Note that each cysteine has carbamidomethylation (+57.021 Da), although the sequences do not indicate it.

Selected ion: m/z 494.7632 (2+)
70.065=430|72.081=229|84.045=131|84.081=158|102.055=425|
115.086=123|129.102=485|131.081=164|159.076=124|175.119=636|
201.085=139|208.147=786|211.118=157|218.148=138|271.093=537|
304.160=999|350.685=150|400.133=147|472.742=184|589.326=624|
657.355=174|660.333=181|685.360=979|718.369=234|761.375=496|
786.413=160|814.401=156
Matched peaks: 175.119 y1 +R, 304.160 y2 +E, 660.333 y6, 761.375 y7 +T, 685.360 b7, 814.401 b8 +E, 211.118 b2-NH3, 786.413 a8, 72.081 V immonium, 84.045 E-H2O immonium, 102.055 E immonium
Match: ARTAVGEER (confidence 0.98)
Calculated monoisotopic mass: 987.5098 Da; Bond coverage: 4 of 8; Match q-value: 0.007; From protein: Nitroreductase (RAM_35585, A0A9R0P3I8); Residues: 93-101; Taxon: Amycolatopsis mediterranei; Precursor neutral mass: 987.512 Da; Order not fixed by the main ion series: A1-R2, A4-E7

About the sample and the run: organism=Amycolatopsis mediterranei S699. Conditions of this sample: material: cells. Protease used: trypsin. Instrument = Q Exactive.